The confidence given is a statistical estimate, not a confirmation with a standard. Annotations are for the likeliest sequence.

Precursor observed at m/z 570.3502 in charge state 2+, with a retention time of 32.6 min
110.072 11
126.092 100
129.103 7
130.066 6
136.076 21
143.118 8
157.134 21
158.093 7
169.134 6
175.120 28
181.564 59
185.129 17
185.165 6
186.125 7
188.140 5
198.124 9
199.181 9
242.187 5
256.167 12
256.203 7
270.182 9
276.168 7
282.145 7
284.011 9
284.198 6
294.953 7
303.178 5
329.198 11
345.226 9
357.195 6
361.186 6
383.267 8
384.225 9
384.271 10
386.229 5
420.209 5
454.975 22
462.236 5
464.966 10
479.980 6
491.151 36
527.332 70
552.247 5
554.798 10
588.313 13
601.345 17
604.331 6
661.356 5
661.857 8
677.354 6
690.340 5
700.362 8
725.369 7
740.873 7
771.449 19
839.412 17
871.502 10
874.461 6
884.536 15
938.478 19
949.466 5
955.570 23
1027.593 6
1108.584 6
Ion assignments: 126.092: imm(K(ac)-NH3), 143.118: imm(K(ac)), 157.134: a2, 158.093: y1-NH3, 175.120: y1, 185.129: b2, 256.167: b3, 270.182: b5^2, 303.178: y2, 386.229: y5^2, 601.345: y4, 771.449: y5, 884.536: y6, 955.570: y7
Matches:
#1 ALALK[+42.0106]K[+42.0106]QQR - 90%
Mods: acetylation on K5 and acetylation on K6 | Formula: C50H90N16O14 | Monoisotopic mass: 1138.6822 Da | Explained intensity: 34% | Cleavages seen: 6 of 8 | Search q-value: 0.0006 | Source protein: RQC trigger complex subunit RQT4 (RQT4, P36119) | Residues: 371-379 | Order taken from the database: A1-L2, K6-Q7

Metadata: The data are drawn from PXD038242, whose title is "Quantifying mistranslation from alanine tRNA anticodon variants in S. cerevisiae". The sample originates from Saccharomyces cerevisiae. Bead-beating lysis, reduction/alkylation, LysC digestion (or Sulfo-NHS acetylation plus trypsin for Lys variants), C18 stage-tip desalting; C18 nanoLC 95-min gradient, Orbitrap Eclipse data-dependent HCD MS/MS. The sample: material: cells; medium: medium lacking leucine and uracil. The proteins underwent trypsin digestion. The instrument was Orbitrap Eclipse, and the fragmentation method was HCD.